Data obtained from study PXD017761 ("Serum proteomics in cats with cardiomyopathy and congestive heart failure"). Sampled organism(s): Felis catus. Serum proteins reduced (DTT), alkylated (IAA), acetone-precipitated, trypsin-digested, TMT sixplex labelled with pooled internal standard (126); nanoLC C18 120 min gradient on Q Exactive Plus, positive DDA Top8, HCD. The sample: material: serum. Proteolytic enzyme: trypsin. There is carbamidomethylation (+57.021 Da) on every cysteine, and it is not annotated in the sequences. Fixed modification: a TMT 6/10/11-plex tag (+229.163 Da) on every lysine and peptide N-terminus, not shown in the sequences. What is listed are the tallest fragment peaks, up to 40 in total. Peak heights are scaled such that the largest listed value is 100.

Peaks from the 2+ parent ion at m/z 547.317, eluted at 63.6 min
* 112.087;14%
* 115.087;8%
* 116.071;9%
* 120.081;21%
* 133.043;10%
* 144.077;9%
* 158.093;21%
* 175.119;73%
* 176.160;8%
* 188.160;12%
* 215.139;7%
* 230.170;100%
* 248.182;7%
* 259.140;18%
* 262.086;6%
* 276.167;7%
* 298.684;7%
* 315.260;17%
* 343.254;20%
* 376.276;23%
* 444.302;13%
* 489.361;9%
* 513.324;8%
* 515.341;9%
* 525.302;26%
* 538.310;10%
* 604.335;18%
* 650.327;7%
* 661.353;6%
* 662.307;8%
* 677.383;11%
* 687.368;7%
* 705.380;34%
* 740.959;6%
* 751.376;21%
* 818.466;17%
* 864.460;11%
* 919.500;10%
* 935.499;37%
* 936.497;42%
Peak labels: nothing assigned
First choice: no reliable match
Neutral mass: 1092.619 Da